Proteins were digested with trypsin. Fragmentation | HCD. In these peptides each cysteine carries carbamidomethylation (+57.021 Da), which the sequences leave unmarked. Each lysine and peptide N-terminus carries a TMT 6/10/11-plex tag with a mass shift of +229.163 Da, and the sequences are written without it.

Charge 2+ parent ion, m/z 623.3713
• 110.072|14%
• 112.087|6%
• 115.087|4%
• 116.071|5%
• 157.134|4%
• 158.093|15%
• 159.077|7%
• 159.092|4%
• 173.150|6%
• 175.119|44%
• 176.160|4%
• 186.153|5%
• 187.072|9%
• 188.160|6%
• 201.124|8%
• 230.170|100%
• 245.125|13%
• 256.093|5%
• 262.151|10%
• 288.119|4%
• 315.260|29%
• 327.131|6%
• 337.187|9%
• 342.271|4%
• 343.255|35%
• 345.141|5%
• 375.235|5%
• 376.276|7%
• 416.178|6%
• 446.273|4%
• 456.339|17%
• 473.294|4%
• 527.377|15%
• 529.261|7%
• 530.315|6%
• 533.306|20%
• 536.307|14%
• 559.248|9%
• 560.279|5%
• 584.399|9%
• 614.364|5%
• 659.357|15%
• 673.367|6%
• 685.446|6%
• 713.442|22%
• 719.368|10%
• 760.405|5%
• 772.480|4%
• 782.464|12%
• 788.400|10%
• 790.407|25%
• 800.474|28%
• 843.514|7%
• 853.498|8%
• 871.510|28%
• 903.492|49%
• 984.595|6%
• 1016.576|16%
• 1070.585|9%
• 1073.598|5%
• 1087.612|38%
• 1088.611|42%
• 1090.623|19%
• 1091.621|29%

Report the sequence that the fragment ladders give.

The precursor at m/z 623.3713, charge 2+, has a neutral mass of 1244.728 Da.

Here is the y series, read from the C-terminus and starting from water plus a proton (19.018):
y1 175.119: +156.101 = R
y2 262.151: +87.032 = S
y3 375.235: +113.084 = L/I
y4 446.273: +71.038 = A
y5 533.306: +87.033 = S
y? 719.368: +186.062 = possibly W, or A + D, or E + G
y? 790.407: +71.039 = A
y? 903.492: +113.085 = L/I
Final y -> MH+: 342.24 = L/I with the terminal +229.16

b series (read from the N-terminus; start 1.007, a proton):
b1 343.255: +342.248 = L/I with the terminal +229.16
b2 456.339: +113.084 = L/I
b3 527.377: +71.038 = A
b4 584.399: +57.022 = G
b5 713.442: +129.043 = E
b6 800.474: +87.032 = S
b7 871.510: +71.036 = A
b8 984.595: +113.085 = L/I
From the final b ion to the whole peptide (MH+ minus water): 243.13 = possibly R + S

We match the spectrum to ILAGESAISR, calculated mass 1244.729 Da. Telling L from I takes more than these masses.

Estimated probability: 0.99
Identified fragments: intact tag (230.170), y9+ (903.492), y1+ (175.119), b1+ (343.255), a1+ (315.260), b7+ (871.510), b6+ (800.474), y8+ (790.407), b5+ (713.442), y5+ (533.306), b2+ (456.339), b3+ (527.377), y1-NH3+ (158.093), y2-NH3+ (245.125), b6-H2O+ (782.464), y2+ (262.151), y7+ (719.368), b4+ (584.399), internal GE (187.072), b7-H2O+ (853.498), internal IS (201.124), internal SA (159.077), a7+ (843.514), b8+ (984.595), a5+ (685.446), Imm-R-NH3 (112.087), prec-H2O++ (614.364), y3+ (375.235), internal AGES (345.141), internal ESA (288.119), a6+ (772.480), y4+ (446.273)